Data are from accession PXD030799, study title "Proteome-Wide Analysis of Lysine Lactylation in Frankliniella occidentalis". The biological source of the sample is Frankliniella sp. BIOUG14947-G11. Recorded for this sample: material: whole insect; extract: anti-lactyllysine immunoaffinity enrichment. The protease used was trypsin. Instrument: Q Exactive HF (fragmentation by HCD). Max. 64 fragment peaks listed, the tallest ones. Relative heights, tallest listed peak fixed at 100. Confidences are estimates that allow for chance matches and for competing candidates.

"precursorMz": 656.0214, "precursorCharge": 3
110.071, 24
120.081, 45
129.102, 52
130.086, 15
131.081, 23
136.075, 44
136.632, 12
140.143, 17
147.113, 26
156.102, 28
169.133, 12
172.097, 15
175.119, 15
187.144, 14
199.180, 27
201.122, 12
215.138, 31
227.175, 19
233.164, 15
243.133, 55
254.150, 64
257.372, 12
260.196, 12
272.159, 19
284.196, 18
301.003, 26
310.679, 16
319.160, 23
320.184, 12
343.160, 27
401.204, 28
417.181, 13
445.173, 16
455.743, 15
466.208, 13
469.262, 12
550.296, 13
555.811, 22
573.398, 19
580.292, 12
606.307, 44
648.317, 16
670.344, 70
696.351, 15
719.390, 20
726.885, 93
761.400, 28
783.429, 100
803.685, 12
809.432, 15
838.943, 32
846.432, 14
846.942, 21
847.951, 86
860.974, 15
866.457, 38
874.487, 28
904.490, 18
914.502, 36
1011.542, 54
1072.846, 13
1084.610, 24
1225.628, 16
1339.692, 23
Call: GTIEIINDVHILK[Lactyl]EGDK
Assignment confidence: 80%
Observed mass: 1965.042 Da
Annotated peaks: imm. H (110.071), y1-H2O (129.102), y1-NH3 (130.086), a2 (131.081), y1 (147.113), int(TI-CO) (187.144), int(II-CO) (199.180), int(TI) (215.138), int(II) (227.175), int(IE) (243.133), b3-H2O (254.150), b3 (272.159), y3 (319.160), int(IND) (343.160), b4 (401.204), y9²⁺ (555.811), y5 (648.317), y11²⁺ (670.344), y12²⁺ (726.885), y6 (761.400), y13²⁺ (783.429), y14-H2O²⁺ (838.943), y14²⁺ (847.951), y7 (874.487), y15²⁺ (904.490), y8 (1011.542), y10 (1225.628), y11 (1339.692)